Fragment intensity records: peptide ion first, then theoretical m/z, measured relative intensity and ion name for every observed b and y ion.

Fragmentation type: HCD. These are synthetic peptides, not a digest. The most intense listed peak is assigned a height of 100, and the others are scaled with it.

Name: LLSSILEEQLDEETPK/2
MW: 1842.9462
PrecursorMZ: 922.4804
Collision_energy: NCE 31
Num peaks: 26
147.113 11 y(1)
227.175 99 b(2)
244.166 72 y(2)
314.207 31 b(3)
345.213 40 y(3)
401.239 49 b(4)
474.256 17 y(4)
514.324 19 b(5)
603.298 34 y(5)
627.408 3 b(6)
665.822 2 y(11)^2
718.325 38 y(6)
722.364 1 y(12)^2
756.450 2 b(7)
831.409 32 y(7)
885.493 2 b(8)
959.468 29 y(8)
1013.551 3 b(9)
1088.511 58 y(9)
1126.635 1 b(10)
1217.553 80 y(10)
1330.637 100 y(11)
1443.721 14 y(12)
1530.753 12 y(13)
1600.795 2 b(14)
1617.785 23 y(14)

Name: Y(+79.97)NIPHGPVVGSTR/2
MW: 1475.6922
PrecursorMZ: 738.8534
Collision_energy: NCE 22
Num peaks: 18
175.119 4 y(1)
276.167 2 y(2)
358.080 26 b(2)
363.199 2 y(3)
420.220 16 y(4)
455.249 4 y(9)^2
471.164 27 b(3)
503.775 100 y(10)^2
519.289 8 y(5)
560.317 15 y(11)^2
705.276 20 b(5)
715.410 11 y(7)
762.297 8 b(6)
772.431 27 y(8)
909.490 7 y(9)
958.418 6 b(8)
1006.543 72 y(10)
1057.487 10 b(9)

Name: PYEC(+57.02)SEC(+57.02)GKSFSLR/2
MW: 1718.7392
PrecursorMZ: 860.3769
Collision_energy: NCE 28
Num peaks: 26
175.119 18 y(1)
261.123 48 b(2)
288.203 6 y(2)
375.235 14 y(3)
390.166 40 b(3)
522.303 16 y(4)
550.197 19 b(4)
585.782 6 y(10)^2
609.336 48 y(5)
637.229 7 b(5)
665.798 38 y(11)^2
730.319 100 y(12)^2
737.430 10 y(6)
766.271 17 b(6)
794.452 33 y(7)
811.851 72 y(13)^2
954.483 53 y(8)
1083.525 25 y(9)
1111.418 17 b(9)
1170.557 46 y(10)
1198.450 4 b(10)
1330.588 54 y(11)
1345.519 8 b(11)
1459.630 45 y(12)
1545.635 5 b(13)
1622.694 7 y(13)

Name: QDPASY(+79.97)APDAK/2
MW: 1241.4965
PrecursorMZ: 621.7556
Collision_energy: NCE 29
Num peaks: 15
147.113 5 y(1)
218.150 23 y(2)
244.093 21 b(2)
341.146 2 b(3)
416.168 2 y(7)^2
430.230 18 y(4)
500.213 100 y(9)^2
501.267 11 y(5)
557.726 3 y(10)^2
744.296 15 y(6)
813.281 2 b(7)
831.328 37 y(7)
902.366 17 y(8)
999.418 56 y(9)
1114.445 3 y(10)

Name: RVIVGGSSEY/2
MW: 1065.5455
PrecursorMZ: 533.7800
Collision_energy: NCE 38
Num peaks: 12
182.081 100 y(1)
256.177 7 b(2)
263.179 9 b(5)^2
291.690 3 b(6)^2
311.124 1 y(2)
369.261 30 b(3)
468.329 37 b(4)
525.351 23 b(5)
582.372 37 b(6)
669.404 32 b(7)
756.436 41 b(8)
885.479 49 b(9)

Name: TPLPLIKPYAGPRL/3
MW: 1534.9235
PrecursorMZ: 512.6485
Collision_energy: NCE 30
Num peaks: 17
199.108 13 b(2)
312.192 13 b(3)
387.219 10 y(7)^2
442.277 3 y(4)
451.266 4 y(8)^2
507.808 4 y(9)^2
513.314 10 y(5)
522.329 2 b(5)
564.350 5 y(10)^2
612.877 100 y(11)^2
635.413 2 b(6)
669.419 15 y(12)^2
676.378 4 y(6)
717.945 3 y(13)^2
773.430 29 y(7)
901.525 7 y(8)
1014.609 4 y(9)

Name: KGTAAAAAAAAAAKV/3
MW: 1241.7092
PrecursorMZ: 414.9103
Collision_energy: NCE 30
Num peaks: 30
118.086 36 y(1)
159.113 45 y(3)^2
186.124 1 b(2)
230.150 6 y(5)^2
246.181 46 y(2)
250.645 3 b(6)^2
265.668 4 y(6)^2
286.164 19 b(7)^2
287.171 3 b(3)
301.187 2 y(7)^2
317.218 31 y(3)
321.682 19 b(8)^2
357.201 13 b(9)^2
358.208 5 b(4)
388.255 53 y(4)
392.719 7 b(10)^2
428.238 2 b(11)^2
429.246 17 b(5)
459.293 71 y(5)
500.283 58 b(6)
530.330 54 y(6)
571.320 93 b(7)
601.367 33 y(7)
642.357 100 b(8)
672.404 11 y(8)
713.394 54 b(9)
743.441 3 y(9)
784.431 14 b(10)
855.468 3 b(11)
997.543 2 b(13)

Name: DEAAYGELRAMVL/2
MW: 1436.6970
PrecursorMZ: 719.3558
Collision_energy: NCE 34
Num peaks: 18
132.102 12 y(1)
231.170 15 y(2)
245.077 100 b(2)
316.114 96 b(3)
387.151 29 b(4)
503.235 2 b(9)^2
538.754 2 b(10)^2
550.214 1 b(5)
589.349 9 y(5)
702.433 21 y(6)
831.476 7 y(7)
888.497 63 y(8)
1005.464 4 b(9)
1051.560 54 y(9)
1076.501 9 b(10)
1122.598 23 y(10)
1193.635 9 y(11)
1207.541 10 b(11)

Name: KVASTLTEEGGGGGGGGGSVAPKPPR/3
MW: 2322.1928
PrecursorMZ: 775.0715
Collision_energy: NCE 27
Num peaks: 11
369.224 75 y(3)
594.372 75 y(5)
665.409 50 y(6)
682.855 50 y(17)^2
747.376 50 y(18)^2
811.898 25 y(19)^2
862.422 50 y(20)^2
918.964 25 y(21)^2
1013.003 25 y(23)^2
1048.522 100 y(24)^2
1098.056 50 y(25)^2

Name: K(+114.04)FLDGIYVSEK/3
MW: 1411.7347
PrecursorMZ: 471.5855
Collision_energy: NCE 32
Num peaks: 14
147.113 36 y(1)
276.155 15 y(2)
313.163 9 y(5)^2
363.187 100 y(3)
390.214 14 b(2)
462.256 67 y(4)
503.298 12 b(3)
618.325 9 b(4)
625.319 96 y(5)
675.346 72 b(5)
788.430 31 b(6)
795.425 12 y(7)
910.452 7 y(8)
951.493 8 b(7)

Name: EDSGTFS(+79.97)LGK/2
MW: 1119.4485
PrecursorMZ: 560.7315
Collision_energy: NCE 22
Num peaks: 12
147.113 21 y(1)
204.134 62 y(2)
245.077 54 b(2)
317.218 28 y(3)
438.697 35 y(8)^2
484.217 87 y(4)
496.210 8 y(9)^2
631.285 87 y(5)
732.333 48 y(6)
789.354 60 y(7)
876.386 100 y(8)
991.413 16 y(9)